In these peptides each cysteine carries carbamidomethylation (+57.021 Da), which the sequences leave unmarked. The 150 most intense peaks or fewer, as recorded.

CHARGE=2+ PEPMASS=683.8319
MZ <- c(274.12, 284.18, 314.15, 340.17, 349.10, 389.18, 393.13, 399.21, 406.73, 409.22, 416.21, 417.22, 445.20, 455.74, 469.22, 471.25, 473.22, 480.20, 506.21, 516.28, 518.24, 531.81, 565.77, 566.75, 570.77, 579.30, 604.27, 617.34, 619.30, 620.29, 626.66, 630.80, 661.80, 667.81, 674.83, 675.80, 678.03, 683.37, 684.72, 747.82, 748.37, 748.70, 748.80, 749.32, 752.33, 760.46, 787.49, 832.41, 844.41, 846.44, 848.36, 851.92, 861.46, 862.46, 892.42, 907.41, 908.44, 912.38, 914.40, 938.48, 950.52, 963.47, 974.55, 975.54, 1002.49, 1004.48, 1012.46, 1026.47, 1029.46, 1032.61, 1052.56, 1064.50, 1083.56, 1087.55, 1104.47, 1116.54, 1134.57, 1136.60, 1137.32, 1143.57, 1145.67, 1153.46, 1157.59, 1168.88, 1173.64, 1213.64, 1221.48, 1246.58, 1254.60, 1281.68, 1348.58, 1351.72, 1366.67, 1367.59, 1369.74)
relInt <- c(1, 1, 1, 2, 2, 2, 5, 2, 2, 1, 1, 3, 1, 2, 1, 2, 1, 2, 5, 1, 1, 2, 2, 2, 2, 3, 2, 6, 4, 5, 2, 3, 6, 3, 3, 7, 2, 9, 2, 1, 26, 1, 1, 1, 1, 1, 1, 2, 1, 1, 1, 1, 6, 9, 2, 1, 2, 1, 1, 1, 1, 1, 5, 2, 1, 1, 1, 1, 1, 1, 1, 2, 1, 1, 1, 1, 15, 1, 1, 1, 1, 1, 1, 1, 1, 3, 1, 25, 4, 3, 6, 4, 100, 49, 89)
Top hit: TMCLIMK(lac)NQR, 90%
Modified residues: lactylation on K7
Elemental formula: C55H99N17O17S3
Matched intensity: 37%
Protein's organism: Mus musculus
Measured neutral mass: 1365.649 Da
What each peak is:
precursor	1366.67
y5	748.37
y8	1134.57
y6	861.46
y4	617.34
b4	506.21
b3	393.13
y7	974.55
b5	619.30
y3	417.22
precursor-H2O^2	674.83
b8	1064.50
y3-H2O	399.21

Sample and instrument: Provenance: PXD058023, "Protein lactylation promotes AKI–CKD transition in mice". This one is from Mus musculus. Sample details: material: kidney. The peptides result from digestion with trypsin. The measurements were made on timsTOF Pro. Note that fragments of known charge are reported as if singly charged.